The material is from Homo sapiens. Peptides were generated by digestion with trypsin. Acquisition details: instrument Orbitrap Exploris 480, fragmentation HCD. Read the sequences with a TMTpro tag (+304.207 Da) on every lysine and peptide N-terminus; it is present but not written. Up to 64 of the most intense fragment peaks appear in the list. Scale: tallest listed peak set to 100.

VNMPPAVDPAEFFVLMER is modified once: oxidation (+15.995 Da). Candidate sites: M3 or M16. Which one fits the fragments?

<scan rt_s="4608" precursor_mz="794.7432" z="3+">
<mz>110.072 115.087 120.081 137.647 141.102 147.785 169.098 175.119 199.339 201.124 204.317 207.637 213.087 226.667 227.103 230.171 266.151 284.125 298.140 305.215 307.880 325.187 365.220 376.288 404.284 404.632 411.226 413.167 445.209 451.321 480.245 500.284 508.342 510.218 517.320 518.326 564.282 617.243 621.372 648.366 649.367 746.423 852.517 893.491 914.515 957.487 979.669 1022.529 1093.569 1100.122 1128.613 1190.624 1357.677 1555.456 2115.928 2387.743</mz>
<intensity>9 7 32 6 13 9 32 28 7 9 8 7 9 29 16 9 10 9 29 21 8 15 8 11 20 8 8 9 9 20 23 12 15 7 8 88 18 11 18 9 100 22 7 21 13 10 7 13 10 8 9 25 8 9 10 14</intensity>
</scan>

There is a fit between y4 at 564.282, b3 at 649.367 and b4 at 746.423 and M16, and none between y4 at 564.282, b3 at 649.367 and b4 at 746.423 and M3. The site is M16, that is, VNMPPAVDPAEFFVLM(ox)ER.

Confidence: 99%
Annotated peaks: 649.367 [b3]; 518.326 [b2]; 169.098 [int PA]; 120.081 [immonium F]; 298.140 [int PAE]; 175.119 [y1]; 1190.624 [y10-CH4SO]; 480.245 [int PPAVD]; 746.423 [b4]; 893.491 [y7-CH4SO]; 305.215 [whole tag]; 404.284 [b1]; 621.372 [a3]; 564.282 [y4]; 1022.529 [y8-CH4SO]; 141.102 [int PA-CO]; 914.515 [b6]; 500.284 [y4-CH4SO]; 376.288 [a1]; 957.487 [y7]; 1093.569 [y9-CH4SO]; 266.151 [int PPA]; 213.087 [int DP]; 445.209 [int PAEF]; 284.125 [int DPA]; 413.167 [int DPAE]; 1128.613 [b8]; 365.220 [int PPAV]